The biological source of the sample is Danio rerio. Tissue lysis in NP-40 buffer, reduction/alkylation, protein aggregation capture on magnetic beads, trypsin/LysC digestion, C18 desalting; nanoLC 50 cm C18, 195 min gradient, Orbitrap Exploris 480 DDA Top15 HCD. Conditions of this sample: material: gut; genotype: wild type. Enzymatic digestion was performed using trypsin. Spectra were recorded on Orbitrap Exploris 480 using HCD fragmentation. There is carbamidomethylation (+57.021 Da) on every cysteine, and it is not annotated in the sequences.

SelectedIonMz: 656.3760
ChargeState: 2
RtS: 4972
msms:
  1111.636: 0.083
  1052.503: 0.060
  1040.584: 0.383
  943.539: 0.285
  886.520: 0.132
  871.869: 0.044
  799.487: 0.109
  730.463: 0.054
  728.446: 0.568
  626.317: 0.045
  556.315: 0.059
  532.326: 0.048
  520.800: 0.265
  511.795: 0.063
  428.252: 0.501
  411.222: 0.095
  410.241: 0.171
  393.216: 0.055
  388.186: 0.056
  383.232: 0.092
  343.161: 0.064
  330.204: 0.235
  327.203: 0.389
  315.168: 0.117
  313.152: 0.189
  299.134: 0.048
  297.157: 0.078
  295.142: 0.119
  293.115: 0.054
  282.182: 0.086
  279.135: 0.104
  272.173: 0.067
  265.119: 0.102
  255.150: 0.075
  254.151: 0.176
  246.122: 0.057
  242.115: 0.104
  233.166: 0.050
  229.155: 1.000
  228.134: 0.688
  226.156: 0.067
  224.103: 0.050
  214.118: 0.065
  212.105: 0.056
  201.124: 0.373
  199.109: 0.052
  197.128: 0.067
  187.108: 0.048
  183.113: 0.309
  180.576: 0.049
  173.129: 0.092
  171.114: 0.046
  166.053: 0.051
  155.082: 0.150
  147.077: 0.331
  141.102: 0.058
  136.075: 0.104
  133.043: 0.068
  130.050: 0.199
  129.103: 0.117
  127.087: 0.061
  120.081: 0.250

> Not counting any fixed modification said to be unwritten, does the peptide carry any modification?
Modifications to report: none.

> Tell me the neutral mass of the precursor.
First m/z − 1.00728, then × 2: 1310.737 Da.

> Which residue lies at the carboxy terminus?
Arginine [R].

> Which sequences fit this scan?
VTAPGSAPVLFPR
How sure: confident, 99%

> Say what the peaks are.
y6 (728.446), b11 (1040.584), b2 (201.124), b2-H2O (183.113), y9 (943.539), y10^2+ (520.800), imm F (120.081), int APGS (313.152), b3-H2O (254.151), y8 (886.520), y7 (799.487), int PGS (242.115), a2 (173.129), y11 (1111.636), y2-NH3 (255.150), y2 (272.173), y10-H2O^2+ (511.795), y11^2+ (556.315), int PGS-H2O (224.103), y4 (532.326)

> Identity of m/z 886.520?
You are looking at y8 at m/z 886.520, which corresponds to the last 8 residues (SAPVLFPR), charge 1+.

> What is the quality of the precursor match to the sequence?
By calculation the m/z is 656.3746, which means an error of +2.1 ppm.